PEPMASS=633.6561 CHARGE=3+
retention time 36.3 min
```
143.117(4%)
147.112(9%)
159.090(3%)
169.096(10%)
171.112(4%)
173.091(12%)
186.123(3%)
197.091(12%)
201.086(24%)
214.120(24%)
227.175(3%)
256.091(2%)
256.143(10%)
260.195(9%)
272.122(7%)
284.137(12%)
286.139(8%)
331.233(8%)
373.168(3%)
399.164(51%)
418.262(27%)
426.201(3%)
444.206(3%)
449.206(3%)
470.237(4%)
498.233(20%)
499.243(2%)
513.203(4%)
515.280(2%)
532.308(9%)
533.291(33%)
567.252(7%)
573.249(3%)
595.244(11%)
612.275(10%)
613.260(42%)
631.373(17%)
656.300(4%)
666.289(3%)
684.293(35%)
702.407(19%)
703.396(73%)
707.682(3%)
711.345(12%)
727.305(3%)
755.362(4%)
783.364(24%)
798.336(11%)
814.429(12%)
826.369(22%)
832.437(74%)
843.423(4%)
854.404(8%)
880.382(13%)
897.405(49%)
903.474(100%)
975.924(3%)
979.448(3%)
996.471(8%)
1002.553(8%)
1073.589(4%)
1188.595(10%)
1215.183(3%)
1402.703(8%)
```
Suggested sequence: VNPWDVDAVAEAVN(deam)SALK - 0.60
Matched peaks: y1 = 147.112 | y2 = 260.195 | y3 = 331.233 | y4 = 418.262 | y5 = 533.291 | y7 = 703.396 | y8 = 832.437 | y9 = 903.474 | y10 = 1002.553 | y11 = 1073.589 | y12 = 1188.595 | y14 = 1402.703 | y16 2+ = 843.423 | b2 = 214.120 | b5 = 612.275 | b6 = 711.345 | b7 = 826.369 | b8 = 897.405 | b9 = 996.471 | y5-H2O = 515.280 | y8-H2O = 814.429 | b2-NH3 = 197.091 | b5-NH3 = 595.244 | b8-NH3 = 880.382 | b9-NH3 = 979.448 | a2 = 186.123 | internal AV-CO = 143.117 | internal AV = 171.112 | internal AE-CO = 173.091 | internal AE = 201.086 | internal PW-CO = 256.143 | internal AEA = 272.122 | internal PW = 284.137 | internal VDA = 286.139 | internal AVN(deam)S = 373.168 | internal PWD = 399.164 | internal PWDV = 498.233 | internal NPWD = 513.203 | internal PWDVD = 613.260 | internal PWDVDA = 684.293 | W immonium = 159.090

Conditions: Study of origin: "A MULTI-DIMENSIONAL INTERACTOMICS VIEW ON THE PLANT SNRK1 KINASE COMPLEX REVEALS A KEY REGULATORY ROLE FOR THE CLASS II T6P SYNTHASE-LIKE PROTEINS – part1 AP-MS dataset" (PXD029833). Source species: Arabidopsis thaliana. Digestion enzyme: trypsin.